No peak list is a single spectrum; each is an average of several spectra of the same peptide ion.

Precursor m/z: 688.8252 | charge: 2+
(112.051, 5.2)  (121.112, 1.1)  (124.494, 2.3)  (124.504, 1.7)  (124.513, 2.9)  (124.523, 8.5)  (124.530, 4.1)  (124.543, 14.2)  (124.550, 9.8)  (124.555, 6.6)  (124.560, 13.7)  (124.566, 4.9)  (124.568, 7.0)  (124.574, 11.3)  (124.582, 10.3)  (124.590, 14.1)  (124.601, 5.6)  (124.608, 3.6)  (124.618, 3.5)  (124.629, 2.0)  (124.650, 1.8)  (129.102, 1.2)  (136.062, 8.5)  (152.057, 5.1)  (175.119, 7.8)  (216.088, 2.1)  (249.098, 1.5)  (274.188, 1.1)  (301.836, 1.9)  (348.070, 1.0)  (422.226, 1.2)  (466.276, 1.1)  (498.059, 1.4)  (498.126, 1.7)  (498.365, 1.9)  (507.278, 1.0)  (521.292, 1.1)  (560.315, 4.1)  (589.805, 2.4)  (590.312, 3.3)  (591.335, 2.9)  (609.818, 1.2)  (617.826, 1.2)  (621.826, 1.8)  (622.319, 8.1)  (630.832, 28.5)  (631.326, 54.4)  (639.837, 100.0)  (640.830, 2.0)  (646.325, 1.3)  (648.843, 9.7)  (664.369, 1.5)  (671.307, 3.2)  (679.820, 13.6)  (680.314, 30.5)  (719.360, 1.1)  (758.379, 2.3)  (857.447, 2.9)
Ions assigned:
mz,ion
175.119,y1
274.188,y2
560.315,y5
422.226,b3
521.292,b4
758.379,y7-H3PO4
857.447,y8-H3PO4
507.278,y9-H3PO4++
249.098,b2-NH3
590.312,b5-H3PO4
719.360,b6-H3PO4
639.837,precursor-H3PO4++
679.820,precursor-H2O++
680.314,precursor-NH3++
Best candidate: QHRVS(ph)EGQTVR [0.98]
PTMs: phosphorylation on S5 | Molecular formula: C52H90N21O21P | Share of listed intensity explained: 38% | Bond coverage: 5 of 10 | Protein's organism: Escherichia coli

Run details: Source organism: Escherichia coli. Which fragmentation method? HCD.